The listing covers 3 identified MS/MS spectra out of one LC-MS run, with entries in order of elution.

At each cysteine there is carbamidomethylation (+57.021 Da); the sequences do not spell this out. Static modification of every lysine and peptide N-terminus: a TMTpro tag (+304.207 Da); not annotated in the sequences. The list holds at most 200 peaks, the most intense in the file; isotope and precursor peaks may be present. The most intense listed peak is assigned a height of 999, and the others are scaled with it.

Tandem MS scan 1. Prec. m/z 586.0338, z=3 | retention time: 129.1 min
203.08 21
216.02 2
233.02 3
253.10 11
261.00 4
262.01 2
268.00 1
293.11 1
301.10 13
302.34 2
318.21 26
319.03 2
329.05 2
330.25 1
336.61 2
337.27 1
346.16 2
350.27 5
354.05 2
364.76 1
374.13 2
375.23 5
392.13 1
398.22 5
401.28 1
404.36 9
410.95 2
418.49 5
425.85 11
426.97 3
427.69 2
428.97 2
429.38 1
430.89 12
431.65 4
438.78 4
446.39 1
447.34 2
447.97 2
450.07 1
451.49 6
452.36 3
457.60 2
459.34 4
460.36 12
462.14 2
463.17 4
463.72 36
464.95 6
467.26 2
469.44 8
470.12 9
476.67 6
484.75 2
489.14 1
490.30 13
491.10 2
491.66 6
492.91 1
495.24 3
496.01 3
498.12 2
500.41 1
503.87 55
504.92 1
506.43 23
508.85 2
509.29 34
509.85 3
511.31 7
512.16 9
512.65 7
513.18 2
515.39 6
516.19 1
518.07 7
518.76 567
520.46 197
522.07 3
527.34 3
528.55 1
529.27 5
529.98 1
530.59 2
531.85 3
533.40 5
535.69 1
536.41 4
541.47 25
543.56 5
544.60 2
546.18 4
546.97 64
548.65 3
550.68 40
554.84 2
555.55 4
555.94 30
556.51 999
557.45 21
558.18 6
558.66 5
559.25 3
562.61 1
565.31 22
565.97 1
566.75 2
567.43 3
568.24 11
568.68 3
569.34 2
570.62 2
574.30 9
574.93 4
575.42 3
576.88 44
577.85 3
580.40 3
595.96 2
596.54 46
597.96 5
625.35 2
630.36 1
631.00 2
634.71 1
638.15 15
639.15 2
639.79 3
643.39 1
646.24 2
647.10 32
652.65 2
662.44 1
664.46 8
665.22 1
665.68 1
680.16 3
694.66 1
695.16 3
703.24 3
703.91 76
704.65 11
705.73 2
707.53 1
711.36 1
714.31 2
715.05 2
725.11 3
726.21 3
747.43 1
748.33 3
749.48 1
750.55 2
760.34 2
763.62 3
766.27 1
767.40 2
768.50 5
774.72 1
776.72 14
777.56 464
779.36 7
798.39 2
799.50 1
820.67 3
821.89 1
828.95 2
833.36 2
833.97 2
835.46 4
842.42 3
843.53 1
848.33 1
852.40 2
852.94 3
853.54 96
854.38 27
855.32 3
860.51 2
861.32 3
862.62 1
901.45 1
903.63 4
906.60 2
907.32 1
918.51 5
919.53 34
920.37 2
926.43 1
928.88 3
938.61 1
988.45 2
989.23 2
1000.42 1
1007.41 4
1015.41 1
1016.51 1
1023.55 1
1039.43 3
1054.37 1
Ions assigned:
203.08: y2 +LA
565.31: y5 +TNF
546.97: b4²⁺
596.54: b5²⁺ +V
647.10: b6²⁺ +T
703.91: b7²⁺ +N
777.56: y7 or b8²⁺
Peptide candidates:
#1 LKEIVTNFLA: confident
Explained intensity: 20%
Backbone bonds with an ion: 5 of 9
Peptide ends: one end was not made by the enzyme

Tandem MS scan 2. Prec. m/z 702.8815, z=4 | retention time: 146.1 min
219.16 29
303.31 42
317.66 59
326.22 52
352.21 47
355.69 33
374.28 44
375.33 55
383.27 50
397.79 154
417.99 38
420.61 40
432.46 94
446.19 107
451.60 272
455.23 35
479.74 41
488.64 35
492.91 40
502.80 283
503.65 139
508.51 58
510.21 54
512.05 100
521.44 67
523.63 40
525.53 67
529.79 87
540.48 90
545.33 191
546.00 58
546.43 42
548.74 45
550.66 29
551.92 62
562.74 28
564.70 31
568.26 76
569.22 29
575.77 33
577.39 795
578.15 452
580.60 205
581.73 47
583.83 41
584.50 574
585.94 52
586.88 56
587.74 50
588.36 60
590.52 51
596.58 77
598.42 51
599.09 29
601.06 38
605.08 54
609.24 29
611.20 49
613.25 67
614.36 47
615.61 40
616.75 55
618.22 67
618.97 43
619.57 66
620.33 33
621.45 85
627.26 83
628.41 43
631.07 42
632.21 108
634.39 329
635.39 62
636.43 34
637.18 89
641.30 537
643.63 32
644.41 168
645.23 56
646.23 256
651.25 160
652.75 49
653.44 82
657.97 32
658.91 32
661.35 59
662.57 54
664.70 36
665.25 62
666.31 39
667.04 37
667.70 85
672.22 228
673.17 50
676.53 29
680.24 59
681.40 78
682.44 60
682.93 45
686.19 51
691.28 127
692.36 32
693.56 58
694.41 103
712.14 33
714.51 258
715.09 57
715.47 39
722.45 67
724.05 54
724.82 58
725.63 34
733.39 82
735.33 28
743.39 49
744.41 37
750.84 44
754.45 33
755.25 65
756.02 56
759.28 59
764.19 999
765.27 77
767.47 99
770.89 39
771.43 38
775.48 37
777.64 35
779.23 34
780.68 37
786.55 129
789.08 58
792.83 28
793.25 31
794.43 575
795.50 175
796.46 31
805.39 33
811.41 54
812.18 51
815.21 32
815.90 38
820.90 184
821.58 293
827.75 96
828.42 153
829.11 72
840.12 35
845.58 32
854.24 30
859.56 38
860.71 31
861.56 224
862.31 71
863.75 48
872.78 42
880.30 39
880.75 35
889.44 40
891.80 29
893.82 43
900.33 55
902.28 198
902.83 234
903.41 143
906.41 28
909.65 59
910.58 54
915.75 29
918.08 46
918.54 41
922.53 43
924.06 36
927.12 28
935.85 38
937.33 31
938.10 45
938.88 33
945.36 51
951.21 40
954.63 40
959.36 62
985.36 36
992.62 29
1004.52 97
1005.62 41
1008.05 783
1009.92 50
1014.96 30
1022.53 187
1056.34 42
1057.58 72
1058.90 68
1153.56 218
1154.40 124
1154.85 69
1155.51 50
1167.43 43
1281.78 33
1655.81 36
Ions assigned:
545.33: y4
644.41: y5 +V
1153.56: y10
577.39: y10²⁺
1281.78: y11 +Q
641.30: y11²⁺
691.28: y12²⁺ +V
820.90: y14²⁺ +IF
902.83: y15²⁺ +Y
1008.05: y17²⁺ +PI
634.39: b3 +TDL
794.43: b4 +C
397.79: b4²⁺
1004.52: b6 +PI
502.80: b6²⁺
584.50: b7²⁺ +Y
714.51: b9²⁺ +IF
828.42: b11²⁺ +VQ
764.19: b10²⁺ or y13²⁺
635.39: b3 M+1
645.23: y5 M+1
795.50: b4 M+1
1005.62: b6 M+1
1154.40: y10 M+1
Peptide candidates:
#1 TDLCPIYIFVQPPSLDVLEQR isolated at M+1: confident
Explained intensity: 39%
Backbone bonds with an ion: 9 of 20

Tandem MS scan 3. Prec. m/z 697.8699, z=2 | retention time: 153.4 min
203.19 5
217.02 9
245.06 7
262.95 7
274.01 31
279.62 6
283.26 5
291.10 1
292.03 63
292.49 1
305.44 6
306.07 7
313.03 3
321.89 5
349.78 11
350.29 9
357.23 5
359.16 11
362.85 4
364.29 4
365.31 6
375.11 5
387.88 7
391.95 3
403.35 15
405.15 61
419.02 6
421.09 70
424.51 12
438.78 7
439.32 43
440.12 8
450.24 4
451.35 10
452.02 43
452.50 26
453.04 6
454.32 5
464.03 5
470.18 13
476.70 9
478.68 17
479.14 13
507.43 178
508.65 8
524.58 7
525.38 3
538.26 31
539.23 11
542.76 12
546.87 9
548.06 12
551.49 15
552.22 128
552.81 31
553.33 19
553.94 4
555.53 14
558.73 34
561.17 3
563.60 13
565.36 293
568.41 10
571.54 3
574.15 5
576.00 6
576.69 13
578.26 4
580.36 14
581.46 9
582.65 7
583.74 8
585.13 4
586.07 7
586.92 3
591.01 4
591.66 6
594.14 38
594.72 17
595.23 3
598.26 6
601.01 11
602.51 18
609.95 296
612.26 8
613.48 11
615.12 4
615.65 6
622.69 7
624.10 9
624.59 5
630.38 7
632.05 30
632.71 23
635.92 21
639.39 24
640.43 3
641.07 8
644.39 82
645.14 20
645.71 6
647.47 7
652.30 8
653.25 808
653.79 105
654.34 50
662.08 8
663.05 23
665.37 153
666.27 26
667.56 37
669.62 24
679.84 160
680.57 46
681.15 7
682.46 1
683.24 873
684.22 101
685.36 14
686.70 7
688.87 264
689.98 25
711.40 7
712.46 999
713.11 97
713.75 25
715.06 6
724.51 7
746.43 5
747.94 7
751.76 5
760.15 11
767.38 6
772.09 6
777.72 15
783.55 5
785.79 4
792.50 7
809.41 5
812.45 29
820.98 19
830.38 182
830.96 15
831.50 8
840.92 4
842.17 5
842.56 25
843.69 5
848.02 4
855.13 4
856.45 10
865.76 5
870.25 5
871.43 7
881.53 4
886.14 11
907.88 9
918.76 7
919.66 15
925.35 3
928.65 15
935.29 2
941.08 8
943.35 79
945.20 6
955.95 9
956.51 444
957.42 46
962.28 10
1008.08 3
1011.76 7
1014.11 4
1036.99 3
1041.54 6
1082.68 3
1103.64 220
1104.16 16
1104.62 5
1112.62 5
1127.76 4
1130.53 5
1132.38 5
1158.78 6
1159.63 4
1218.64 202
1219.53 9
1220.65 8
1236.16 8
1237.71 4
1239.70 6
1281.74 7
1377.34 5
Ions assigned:
292.03: y3 +DSA
683.24: y6 +PFF
830.38: y7 +F
943.35: y8 +L
565.36: b2 +FL
712.46: b3 +F
956.51: b5 +PF
1103.64: b6 +F
1218.64: b7 +D
274.01: y3-H2O
421.09: y4-H2O
665.37: y6-H2O
812.45: y7-H2O
688.87: parent-H2O²⁺
666.27: y6-H2O M+1
684.22: y6 M+1
957.42: b5 M+1
1219.53: b7 M+1
Peptide candidates:
#1 FLFPFFDSA: confident
Explained intensity: 53%
Backbone bonds with an ion: 6 of 8
Peptide ends: one end was not made by the enzyme

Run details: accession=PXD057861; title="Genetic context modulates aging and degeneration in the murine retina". Material from Mus musculus was analysed. The sample: material: retina; mixed conditions: nine mouse strains at 4, 12 and 18 months, both sexes, plus pooled carrier channel. Protease used: trypsin. Recorded with CID fragmentation (instrument: Orbitrap Eclipse). Fragment m/z values are accurate only to about 0.5.